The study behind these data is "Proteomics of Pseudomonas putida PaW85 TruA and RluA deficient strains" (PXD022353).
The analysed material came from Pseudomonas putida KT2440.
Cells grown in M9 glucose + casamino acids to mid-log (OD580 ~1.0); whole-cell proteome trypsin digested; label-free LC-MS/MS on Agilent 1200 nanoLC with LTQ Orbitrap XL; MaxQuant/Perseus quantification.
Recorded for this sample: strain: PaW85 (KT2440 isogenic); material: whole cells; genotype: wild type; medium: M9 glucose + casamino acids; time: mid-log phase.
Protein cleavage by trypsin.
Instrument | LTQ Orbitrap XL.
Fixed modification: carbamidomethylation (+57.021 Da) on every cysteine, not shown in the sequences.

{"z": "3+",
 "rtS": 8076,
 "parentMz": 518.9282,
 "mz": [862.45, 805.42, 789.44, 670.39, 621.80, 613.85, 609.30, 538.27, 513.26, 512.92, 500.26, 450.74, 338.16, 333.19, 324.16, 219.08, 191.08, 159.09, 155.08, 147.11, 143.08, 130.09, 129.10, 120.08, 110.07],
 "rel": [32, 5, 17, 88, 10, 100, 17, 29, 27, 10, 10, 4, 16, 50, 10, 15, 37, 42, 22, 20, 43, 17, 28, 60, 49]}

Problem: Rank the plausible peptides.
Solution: QALNEHGPVFEWK (almost certain, 99%)

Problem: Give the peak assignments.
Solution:
110.07 Imm-H
120.08 Imm-F
129.10 y1-18
130.09 y1-17
147.11 y1
155.08 GP internal
159.09 Imm-W
333.19 y2
338.16 b6-18^2
500.26 y8^2
512.92 prec-18^3
513.26 prec-17^3
538.27 b5-18
609.30 y4
621.80 y10^2
805.42 y6
862.45 y7

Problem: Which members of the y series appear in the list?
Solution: y1, y2, y4, y6, y7, y8 and y10.